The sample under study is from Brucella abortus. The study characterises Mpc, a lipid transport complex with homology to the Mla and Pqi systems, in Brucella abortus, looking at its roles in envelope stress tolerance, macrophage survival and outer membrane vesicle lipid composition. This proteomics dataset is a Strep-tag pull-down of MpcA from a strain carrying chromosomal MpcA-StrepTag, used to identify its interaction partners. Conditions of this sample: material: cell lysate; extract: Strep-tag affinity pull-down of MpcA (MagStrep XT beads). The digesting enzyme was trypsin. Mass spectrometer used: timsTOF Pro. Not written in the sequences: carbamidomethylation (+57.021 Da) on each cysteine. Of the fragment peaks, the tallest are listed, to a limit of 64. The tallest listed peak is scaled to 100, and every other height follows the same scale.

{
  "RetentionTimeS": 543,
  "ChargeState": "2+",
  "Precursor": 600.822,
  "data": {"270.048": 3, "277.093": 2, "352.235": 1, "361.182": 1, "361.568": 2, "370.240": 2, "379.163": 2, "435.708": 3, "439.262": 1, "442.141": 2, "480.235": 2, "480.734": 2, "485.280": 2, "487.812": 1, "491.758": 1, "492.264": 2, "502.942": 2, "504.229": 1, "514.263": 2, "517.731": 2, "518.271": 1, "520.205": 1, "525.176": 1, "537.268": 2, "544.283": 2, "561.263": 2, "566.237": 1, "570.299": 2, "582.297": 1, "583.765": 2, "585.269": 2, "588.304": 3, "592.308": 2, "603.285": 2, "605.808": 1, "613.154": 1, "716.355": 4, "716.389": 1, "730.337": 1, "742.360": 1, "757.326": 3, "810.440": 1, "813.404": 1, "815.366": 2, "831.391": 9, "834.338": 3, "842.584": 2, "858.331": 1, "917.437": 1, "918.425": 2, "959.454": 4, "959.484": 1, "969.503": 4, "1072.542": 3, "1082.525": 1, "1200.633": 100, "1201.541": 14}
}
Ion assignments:
- 361.182: y3
- 588.304: y5
- 716.355: y6
- 831.391: y7
- 959.454: y8
- 480.235: y8(2+)
- 1072.542: y9
- 370.240: b3
- 485.280: b4
- 969.503: b8
- 570.299: y5-H2O
- 352.235: b3-H2O
- 592.308: p-NH3(2+)
- 1200.633: p
- 480.734: y8(2+) M+1
Possible sequences:
1. KLQDQQVEGR (confidence 99%)
PTMs: none | Elemental formula: C49H85N17O18 | Monoisotopic mass: 1199.6258 Da | Explained intensity: 64% | Protein: RNA polymerase sigma factor RpoD (rpoD, Q57C32) | Residues: 280-289 | Organism: Brucella abortus | Observed mass: 1199.629 Da